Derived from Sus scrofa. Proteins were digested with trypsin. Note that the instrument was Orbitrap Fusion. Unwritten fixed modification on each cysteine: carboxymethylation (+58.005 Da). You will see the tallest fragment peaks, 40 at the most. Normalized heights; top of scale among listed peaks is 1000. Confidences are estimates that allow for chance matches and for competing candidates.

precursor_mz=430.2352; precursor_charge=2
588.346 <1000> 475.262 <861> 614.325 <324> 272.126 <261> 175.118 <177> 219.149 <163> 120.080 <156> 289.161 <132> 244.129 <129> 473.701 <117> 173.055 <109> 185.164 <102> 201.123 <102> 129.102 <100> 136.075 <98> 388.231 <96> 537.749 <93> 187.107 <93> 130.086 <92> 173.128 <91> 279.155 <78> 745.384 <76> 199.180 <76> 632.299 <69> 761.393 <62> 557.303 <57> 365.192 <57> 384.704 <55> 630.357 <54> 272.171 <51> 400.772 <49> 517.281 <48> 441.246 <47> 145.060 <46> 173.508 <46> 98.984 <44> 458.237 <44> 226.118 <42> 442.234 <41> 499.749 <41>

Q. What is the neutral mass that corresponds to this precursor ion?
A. 858.456 Da = 2 × (m/z − 1.00728).

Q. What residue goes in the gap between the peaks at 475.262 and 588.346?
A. The two peaks differ by 113.084; this matches leucine or isoleucine (L/I), residue mass 113.084.

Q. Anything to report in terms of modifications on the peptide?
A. No.

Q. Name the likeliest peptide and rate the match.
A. DGVISVNR (99%)

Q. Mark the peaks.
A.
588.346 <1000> [y5] 475.262 <861> [y4] 614.325 <324> [unassigned] 272.126 <261> [b3] 175.118 <177> [y1] 219.149 <163> [unassigned] 120.080 <156> [unassigned] 289.161 <132> [y2] 244.129 <129> [a3] 473.701 <117> [unassigned] 173.055 <109> [b2] 185.164 <102> [unassigned] 201.123 <102> [int IS] 129.102 <100> [unassigned] 136.075 <98> [unassigned] 388.231 <96> [y3] 537.749 <93> [unassigned] 187.107 <93> [int SV] 130.086 <92> [unassigned] 173.128 <91> [int IS-CO] 279.155 <78> [unassigned] 745.384 <76> [unassigned] 199.180 <76> [unassigned] 632.299 <69> [unassigned] 761.393 <62> [unassigned] 557.303 <57> [unassigned] 365.192 <57> [unassigned] 384.704 <55> [unassigned] 630.357 <54> [unassigned] 272.171 <51> [unassigned] 400.772 <49> [unassigned] 517.281 <48> [unassigned] 441.246 <47> [unassigned] 145.060 <46> [a2] 173.508 <46> [unassigned] 98.984 <44> [unassigned] 458.237 <44> [y4-NH3] 226.118 <42> [unassigned] 442.234 <41> [unassigned] 499.749 <41> [unassigned]

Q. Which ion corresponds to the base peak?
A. mz=588.346; ion=y5; description=the last 5 residues (ISVNR), charge 1+